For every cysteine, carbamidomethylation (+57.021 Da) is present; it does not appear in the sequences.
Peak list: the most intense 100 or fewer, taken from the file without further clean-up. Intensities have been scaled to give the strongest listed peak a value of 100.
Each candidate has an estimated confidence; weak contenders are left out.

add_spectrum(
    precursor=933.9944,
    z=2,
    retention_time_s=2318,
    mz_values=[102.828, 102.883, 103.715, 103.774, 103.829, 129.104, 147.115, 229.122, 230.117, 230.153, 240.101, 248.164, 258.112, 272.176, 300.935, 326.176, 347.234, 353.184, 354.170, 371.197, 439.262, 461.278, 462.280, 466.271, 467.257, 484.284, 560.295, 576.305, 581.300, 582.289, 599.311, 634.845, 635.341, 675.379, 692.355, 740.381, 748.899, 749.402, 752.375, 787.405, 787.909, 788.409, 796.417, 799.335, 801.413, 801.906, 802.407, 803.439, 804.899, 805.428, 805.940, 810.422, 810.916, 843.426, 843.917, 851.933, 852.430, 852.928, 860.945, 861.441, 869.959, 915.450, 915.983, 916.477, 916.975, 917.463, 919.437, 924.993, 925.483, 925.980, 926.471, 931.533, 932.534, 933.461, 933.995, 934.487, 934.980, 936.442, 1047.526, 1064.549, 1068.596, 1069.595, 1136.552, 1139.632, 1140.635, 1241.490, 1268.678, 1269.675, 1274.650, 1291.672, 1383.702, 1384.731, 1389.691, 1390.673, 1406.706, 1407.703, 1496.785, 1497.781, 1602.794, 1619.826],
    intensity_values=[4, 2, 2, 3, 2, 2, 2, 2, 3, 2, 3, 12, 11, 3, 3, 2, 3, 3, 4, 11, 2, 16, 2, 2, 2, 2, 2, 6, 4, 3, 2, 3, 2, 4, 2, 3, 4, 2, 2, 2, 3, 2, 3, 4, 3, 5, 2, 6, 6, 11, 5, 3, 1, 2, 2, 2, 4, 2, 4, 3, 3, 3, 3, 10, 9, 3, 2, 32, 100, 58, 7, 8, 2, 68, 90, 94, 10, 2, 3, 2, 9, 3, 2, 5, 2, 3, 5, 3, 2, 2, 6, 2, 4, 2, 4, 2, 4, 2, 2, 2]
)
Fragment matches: y1 at 147.115; y2 at 248.164; y3 at 347.234; y4 at 461.278; y5 at 576.305; y6 at 675.379; y7 at 803.439; y8 at 931.533; y8(2+) at 466.271; y9 at 1068.596; y10 at 1139.632; y11 at 1268.678; y11(2+) at 634.845; y12 at 1383.702; y12(2+) at 692.355; y13 at 1496.785; y13(2+) at 748.899; y15(2+) at 869.959; b2 at 258.112; b3 at 371.197; b4 at 484.284; b5 at 599.311; b8 at 936.442; b9 at 1064.549; b11 at 1291.672; b12 at 1406.706; b14 at 1619.826; b14(2+) at 810.422; b15(2+) at 860.945; y1-H2O at 129.104; y2-H2O at 230.153; y13-NH3(2+) at 740.381; b2-H2O at 240.101; b3-H2O at 353.184; b3-NH3 at 354.170; b4-NH3 at 467.257; b5-H2O at 581.300; b5-NH3 at 582.289; b8-NH3 at 919.437; b9-NH3 at 1047.526; b11-NH3 at 1274.650; b12-NH3 at 1389.691; b13-NH3(2+) at 752.375; b14-NH3 at 1602.794; b14-H2O(2+) at 801.413; b14-NH3(2+) at 801.906; b15-H2O(2+) at 851.933; b15-NH3(2+) at 852.430; a2 at 230.117; precursor-H2O(2+) at 924.993; precursor-NH3(2+) at 925.483; precursor(2+) at 933.995; internal LD at 229.122; y4 isotope at 462.280; y11(2+) isotope at 635.341; y13(2+) isotope at 749.402; b14-NH3(2+) isotope at 802.407; b15-NH3(2+) isotope at 852.928; b15(2+) isotope at 861.441; precursor-NH3(2+) isotope at 925.980; y8 isotope at 932.534; y9 isotope at 1069.595; y10 isotope at 1140.635; y11 isotope at 1269.675; b12 isotope at 1407.703; y13 isotope at 1497.781
Top candidate: QEILDEAHKQVDNVTK, 0.99
Explained intensity: 65%
Cleavages seen: 15 of 15
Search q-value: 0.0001
Measured neutral mass: 1865.974 Da
Order not fixed by the main ion series: none

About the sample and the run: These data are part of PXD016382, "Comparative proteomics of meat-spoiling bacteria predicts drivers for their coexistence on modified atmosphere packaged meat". Recorded for this sample: material: bacterial cells; medium: meat simulation medium; time: exponential growth phase. The protease here was trypsin. Spectra were recorded on Q Exactive HF-X using HCD fragmentation.